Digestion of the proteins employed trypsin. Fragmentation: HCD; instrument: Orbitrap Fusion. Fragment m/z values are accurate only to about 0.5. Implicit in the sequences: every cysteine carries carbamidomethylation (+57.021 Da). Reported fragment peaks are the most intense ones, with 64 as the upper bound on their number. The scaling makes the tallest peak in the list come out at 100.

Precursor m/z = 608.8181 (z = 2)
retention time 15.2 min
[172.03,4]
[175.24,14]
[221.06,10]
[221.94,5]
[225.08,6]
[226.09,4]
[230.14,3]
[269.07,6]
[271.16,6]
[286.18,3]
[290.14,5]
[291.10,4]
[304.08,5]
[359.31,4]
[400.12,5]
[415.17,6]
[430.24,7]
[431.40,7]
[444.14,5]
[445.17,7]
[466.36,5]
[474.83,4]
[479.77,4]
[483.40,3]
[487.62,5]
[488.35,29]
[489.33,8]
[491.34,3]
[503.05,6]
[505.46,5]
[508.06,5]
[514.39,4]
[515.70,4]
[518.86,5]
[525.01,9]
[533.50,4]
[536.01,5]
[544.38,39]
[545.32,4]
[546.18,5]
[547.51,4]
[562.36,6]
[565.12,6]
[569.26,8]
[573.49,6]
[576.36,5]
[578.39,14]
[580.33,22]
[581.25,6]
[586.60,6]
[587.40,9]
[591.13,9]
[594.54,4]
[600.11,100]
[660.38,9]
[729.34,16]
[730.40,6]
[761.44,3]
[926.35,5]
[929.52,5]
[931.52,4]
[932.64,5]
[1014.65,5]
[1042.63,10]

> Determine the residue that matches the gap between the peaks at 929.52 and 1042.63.
Observed 113.11, residue mass 113.08, matched to leucine or isoleucine (L/I).

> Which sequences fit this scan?
EREAAGDTVIR, probability 99%

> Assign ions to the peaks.
y(1) +R (175.24), y(4) +TVI (488.35), y(6) +GD (660.38), y(9) +EAA (931.52), y(10)^2 +R (544.38), b(2) +ER (286.18), b(3) +E (415.17), b(7) (729.34), b(9) +TV (929.52), b(10) +I (1042.63), y(2)-NH3 (271.16), b(2)-NH3 (269.07), parent-H2O^2 (600.11), y(4) isotope (489.33), b(7) isotope (730.40)

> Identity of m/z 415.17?
The peak at m/z 415.17 is assigned to b(3), which represents the first 3 residues (ERE), charge 1+.